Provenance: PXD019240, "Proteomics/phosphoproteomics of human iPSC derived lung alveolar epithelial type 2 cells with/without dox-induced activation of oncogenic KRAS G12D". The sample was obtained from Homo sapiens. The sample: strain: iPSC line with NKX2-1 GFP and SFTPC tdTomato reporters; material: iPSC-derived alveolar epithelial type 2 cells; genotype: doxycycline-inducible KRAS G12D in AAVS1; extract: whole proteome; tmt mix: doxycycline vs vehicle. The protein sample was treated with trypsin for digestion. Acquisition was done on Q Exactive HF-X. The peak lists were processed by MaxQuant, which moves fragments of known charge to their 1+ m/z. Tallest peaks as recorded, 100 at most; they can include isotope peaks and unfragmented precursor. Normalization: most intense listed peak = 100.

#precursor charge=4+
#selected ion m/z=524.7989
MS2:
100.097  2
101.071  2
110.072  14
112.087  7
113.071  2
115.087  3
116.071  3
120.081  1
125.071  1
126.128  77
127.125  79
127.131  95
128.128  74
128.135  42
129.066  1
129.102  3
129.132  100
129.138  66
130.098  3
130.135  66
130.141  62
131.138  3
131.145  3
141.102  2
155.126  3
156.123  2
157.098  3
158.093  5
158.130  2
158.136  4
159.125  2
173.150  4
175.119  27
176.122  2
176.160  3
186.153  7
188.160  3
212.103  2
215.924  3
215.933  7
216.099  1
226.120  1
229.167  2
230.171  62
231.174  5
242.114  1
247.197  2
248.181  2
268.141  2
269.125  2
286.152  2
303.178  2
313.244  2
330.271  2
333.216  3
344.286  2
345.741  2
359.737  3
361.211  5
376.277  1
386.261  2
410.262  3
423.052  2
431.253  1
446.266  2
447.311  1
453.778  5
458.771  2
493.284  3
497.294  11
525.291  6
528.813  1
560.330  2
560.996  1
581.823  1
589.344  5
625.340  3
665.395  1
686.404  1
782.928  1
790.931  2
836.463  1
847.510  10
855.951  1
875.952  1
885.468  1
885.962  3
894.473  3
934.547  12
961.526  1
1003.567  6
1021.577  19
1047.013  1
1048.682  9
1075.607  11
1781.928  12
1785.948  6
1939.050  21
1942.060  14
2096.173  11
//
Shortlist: {"(tmt)-MK(tmt)ESSPSGSK(tmt)SQR": 0.99}
Modifications: a TMT 6/10/11-plex tag on the N-terminus, a TMT 6/10/11-plex tag on K2 and a TMT 6/10/11-plex tag on K10
Formula: C79[13C]12H157N22[15N]3O28S
Precursor mass error: +0.0 ppm
Share of listed intensity explained: 79%
Bonds covered: 8 of 12
Precursor neutral mass: 2095.166 Da
Residues whose order the peaks leave open: P6-S7, G8-S11
Marked peaks:
mz,ion
101.071,imm. Q
112.087,imm. R-NH3
126.128,tag reporter
127.125,tag reporter
127.131,tag reporter
128.128,tag reporter
128.135,tag reporter
129.132,tag reporter
129.138,tag reporter
130.135,tag reporter
130.141,tag reporter
131.138,tag reporter
131.145,tag reporter
158.093,y1-NH3
175.119,y1
176.122,y1 M+1
230.171,intact tag
231.174,intact tag M+1
242.114,int PSG
286.152,y2-NH3
303.178,y2
333.216,a1
359.737,b2(2+)
361.211,b1
446.266,y6(2+)
458.771,b4-H2O(2+)
581.823,y9(2+)
625.340,y10(2+)
686.404,int PSGSK(tmt)
847.510,b3
934.547,b4
1003.567,b5-H2O
1021.577,b5
1075.607,y8
2096.173,p